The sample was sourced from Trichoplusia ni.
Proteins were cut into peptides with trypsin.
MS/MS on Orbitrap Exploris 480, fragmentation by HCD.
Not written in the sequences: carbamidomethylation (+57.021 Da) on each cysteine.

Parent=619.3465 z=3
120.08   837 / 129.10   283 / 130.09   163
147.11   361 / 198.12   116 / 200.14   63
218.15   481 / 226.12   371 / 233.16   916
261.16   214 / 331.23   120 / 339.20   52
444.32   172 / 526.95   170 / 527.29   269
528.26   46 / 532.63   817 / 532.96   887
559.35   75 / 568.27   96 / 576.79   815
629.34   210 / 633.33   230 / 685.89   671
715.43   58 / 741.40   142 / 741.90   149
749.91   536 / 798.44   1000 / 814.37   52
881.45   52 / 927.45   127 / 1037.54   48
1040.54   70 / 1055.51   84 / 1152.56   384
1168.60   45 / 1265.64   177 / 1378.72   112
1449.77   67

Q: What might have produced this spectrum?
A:
1. LFPQIGRAEEGVDLLAK 0.99

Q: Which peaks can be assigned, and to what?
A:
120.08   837 imm. F / 129.10   283 y1-H2O / 130.09   163 y1-NH3
147.11   361 y1 / 198.12   116 int(PQ-CO) / 200.14   63 y2-H2O
218.15   481 y2 / 226.12   371 int(PQ) / 233.16   916 a2
261.16   214 b2 / 331.23   120 y3 / 339.20   52 int(PQI)
444.32   172 y4 / 526.95   170 unassigned / 527.29   269 unassigned
528.26   46 unassigned / 532.63   817 y15 3+ / 532.96   887 y15 3+ isotope
559.35   75 y5 / 568.27   96 unassigned / 576.79   815 unassigned
629.34   210 y12 2+ / 633.33   230 unassigned / 685.89   671 y13 2+
715.43   58 y7 / 741.40   142 y14-NH3 2+ / 741.90   149 y14-NH3 2+ isotope
749.91   536 y14 2+ / 798.44   1000 y15 2+ / 814.37   52 unassigned
881.45   52 unassigned / 927.45   127 unassigned / 1037.54   48 unassigned
1040.54   70 unassigned / 1055.51   84 unassigned / 1152.56   384 unassigned
1168.60   45 unassigned / 1265.64   177 unassigned / 1378.72   112 unassigned
1449.77   67 unassigned